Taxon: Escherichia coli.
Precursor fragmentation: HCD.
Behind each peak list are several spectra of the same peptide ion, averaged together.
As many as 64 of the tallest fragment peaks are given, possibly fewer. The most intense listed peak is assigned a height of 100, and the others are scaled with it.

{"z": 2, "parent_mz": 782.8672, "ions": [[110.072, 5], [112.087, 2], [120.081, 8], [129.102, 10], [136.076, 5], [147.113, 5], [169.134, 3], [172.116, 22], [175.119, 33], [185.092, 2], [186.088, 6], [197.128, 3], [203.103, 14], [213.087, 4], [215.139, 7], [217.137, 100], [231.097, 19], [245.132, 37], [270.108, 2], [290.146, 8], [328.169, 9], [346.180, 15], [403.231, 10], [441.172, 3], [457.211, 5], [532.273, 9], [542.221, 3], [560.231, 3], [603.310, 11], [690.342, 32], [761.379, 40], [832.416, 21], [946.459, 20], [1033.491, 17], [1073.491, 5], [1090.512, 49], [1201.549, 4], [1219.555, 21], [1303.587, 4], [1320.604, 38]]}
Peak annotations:
- y1 +R, 175.119
- y2 +D, 290.146
- y3 +I, 403.231
- y4 +E, 532.273
- y5 +A, 603.310
- y6 +S, 690.342
- y7 +A, 761.379
- y8 +A, 832.416
- y9 +N, 946.459
- y11 +GS, 1090.512
- y12 +E, 1219.555
- y13 +T, 1320.604
- b2 +MI, 245.132
- b3 +T, 346.180
- y11-NH3, 1073.491
- y12-H2O, 1201.549
- y13-NH3, 1303.587
- b3-H2O, 328.169
- b4-H2O, 457.211
- a2, 217.137
- internal-NA, 186.088
- internal-IT-H2O, 197.128
- internal-TE-CO, 203.103
- internal-TE-H2O, 213.087
- internal-IT, 215.139
- internal-TE, 231.097
- immonium R-NH3, 112.087
Peptide matches:
- MITEGSNAASAEIDR (firm, 99%)
Modified residues: none
Order taken from the database: M1-I2, G5-S6